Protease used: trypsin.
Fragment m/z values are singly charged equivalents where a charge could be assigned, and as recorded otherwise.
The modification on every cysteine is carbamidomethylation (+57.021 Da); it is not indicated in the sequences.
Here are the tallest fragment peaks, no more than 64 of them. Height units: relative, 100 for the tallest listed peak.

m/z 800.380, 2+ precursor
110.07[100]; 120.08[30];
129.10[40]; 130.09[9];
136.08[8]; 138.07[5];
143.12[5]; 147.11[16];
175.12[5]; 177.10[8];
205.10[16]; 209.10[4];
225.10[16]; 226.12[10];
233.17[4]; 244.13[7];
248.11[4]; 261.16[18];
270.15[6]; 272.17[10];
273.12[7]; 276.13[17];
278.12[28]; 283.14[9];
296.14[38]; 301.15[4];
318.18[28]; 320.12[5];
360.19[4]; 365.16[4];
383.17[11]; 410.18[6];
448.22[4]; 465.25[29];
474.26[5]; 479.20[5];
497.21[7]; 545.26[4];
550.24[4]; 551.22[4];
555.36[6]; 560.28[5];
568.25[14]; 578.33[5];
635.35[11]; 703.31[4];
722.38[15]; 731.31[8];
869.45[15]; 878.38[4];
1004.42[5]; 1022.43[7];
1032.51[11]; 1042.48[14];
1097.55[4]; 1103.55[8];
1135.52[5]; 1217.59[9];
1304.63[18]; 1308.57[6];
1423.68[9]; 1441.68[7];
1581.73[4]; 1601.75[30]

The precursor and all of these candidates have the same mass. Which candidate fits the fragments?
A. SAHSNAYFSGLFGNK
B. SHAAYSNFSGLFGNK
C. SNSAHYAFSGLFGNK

(A)

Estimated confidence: 0.99
Matched peaks: 147.11 -> y1 | 261.16 -> y2 | 318.18 -> y3 | 465.25 -> y4 | 578.33 -> y5 | 635.35 -> y6 | 722.38 -> y7 | 869.45 -> y8 | 1032.51 -> y9 | 1103.55 -> y10 | 1217.59 -> y11 | 1304.63 -> y12 | 1441.68 -> y13 | 296.14 -> b3 | 383.17 -> b4 | 497.21 -> b5 | 568.25 -> b6 | 731.31 -> b7 | 878.38 -> b8 | 1022.43 -> b10 | 1135.52 -> b11 | 129.10 -> y1-H2O | 130.09 -> y1-NH3 | 244.13 -> y2-NH3 | 301.15 -> y3-NH3 | 448.22 -> y4-NH3 | 1423.68 -> y13-H2O | 278.12 -> b3-H2O | 365.16 -> b4-H2O | 479.20 -> b5-H2O | 550.24 -> b6-H2O | 551.22 -> b6-NH3 | 1004.42 -> b10-H2O | 177.10 -> int. FG-CO | 205.10 -> int. FG | 209.10 -> int. AH | 225.10 -> int. HS | 273.12 -> int. SNA | 410.18 -> int. AHSN | 110.07 -> imm(H) | 120.08 -> imm(F) | 136.08 -> imm(Y)